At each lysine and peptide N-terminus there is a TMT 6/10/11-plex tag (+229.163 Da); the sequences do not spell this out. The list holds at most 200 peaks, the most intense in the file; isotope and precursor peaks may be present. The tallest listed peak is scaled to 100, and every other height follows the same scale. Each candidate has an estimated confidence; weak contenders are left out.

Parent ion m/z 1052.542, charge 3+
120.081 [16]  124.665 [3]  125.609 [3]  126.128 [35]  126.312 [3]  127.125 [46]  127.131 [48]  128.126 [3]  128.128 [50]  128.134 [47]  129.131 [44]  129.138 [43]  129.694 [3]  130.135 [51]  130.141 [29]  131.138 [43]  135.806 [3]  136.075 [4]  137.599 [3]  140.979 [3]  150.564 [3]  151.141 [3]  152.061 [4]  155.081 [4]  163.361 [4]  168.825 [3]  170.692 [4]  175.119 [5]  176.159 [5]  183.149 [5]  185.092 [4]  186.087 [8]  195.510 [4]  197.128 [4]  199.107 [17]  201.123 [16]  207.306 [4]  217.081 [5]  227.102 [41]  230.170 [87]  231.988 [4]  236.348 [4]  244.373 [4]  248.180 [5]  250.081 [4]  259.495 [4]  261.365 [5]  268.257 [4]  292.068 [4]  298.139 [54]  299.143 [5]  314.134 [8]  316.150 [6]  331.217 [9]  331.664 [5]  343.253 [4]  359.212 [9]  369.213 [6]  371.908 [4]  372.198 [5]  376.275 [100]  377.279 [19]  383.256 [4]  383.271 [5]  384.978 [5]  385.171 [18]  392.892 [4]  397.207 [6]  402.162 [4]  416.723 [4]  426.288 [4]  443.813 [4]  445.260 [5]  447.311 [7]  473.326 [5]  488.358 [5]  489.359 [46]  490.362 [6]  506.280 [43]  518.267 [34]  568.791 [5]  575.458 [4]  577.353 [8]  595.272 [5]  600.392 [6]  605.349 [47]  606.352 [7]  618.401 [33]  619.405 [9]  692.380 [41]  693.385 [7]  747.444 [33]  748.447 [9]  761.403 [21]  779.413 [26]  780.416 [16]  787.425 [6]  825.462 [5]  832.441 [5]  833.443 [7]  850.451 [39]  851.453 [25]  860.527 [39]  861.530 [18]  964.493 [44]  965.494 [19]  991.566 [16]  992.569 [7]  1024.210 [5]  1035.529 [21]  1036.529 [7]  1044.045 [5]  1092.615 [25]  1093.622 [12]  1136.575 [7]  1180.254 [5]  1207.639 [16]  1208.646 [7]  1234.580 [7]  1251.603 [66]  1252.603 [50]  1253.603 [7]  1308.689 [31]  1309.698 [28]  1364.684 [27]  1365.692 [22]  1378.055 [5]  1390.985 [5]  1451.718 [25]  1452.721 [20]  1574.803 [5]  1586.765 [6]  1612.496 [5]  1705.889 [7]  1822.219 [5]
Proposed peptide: EFVSSANATDISPEAVTDTMLEELK
ID confidence: 0.99
Monoisotopic mass: 3154.5997 Da | Cleavages seen: 21 of 24 | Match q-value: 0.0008 | Protein: Calbindin-32 (Cbp53E, P41044) | Location: 66-90 | Precursor neutral mass: 3154.604 Da | Order not fixed by the main ion series: P13-V16
Fragment matches:
120.081: Imm-F
126.128: reporter
127.125: reporter
127.131: reporter
128.126: reporter
128.128: reporter
128.134: reporter
129.131: reporter
129.138: reporter
130.135: reporter
130.141: reporter
131.138: reporter
185.092: internal SP
186.087: internal AN
199.107: internal PE-28
201.123: internal IS
217.081: internal TD
227.102: internal PE
230.170: tag ion
298.139: internal PEA
299.143: internal PEA isotope
314.134: internal SPE
316.150: internal DIS
331.217: a1
359.212: b1
376.275: y1
377.279: y1 isotope
385.171: internal SPEA
397.207: internal PEAV
402.162: internal NATD
489.359: y2
490.362: y2 isotope
506.280: b2
577.353: a3
600.392: y3-18
605.349: b3
606.352: b3 isotope
618.401: y3
619.405: y3 isotope
692.380: b4
693.385: b4 isotope
747.444: y4
748.447: y4 isotope
761.403: b5-18
779.413: b5
780.416: b5 isotope
832.441: b6-18
850.451: b6
851.453: b6 isotope
860.527: y5
861.530: y5 isotope
964.493: b7
965.494: b7 isotope
991.566: y6
992.569: y6 isotope
1035.529: b8
1036.529: b8 isotope
1092.615: y7
1093.622: y7 isotope
1136.575: b9
1207.639: y8
1208.646: y8 isotope
1234.580: b10-17
1251.603: b10
1252.603: b10 isotope
1253.603: b10 2nd isotope
1308.689: y9
1309.698: y9 isotope
1364.684: b11
1365.692: b11 isotope
1451.718: b12
1452.721: b12 isotope

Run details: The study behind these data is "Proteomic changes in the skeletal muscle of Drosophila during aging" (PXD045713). Species: Drosophila melanogaster. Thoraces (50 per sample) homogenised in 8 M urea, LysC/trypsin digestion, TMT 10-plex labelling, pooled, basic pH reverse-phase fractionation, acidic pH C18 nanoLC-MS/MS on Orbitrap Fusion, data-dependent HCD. Recorded for this sample: run type: fraction series; strain: w1118; material: thorax (skeletal muscle), male; mixed conditions: age 1 week and 8 weeks; fraction: 8. Enzyme used for proteolysis: trypsin. Mass spectrometer: Orbitrap Fusion. Fragmentation method: HCD.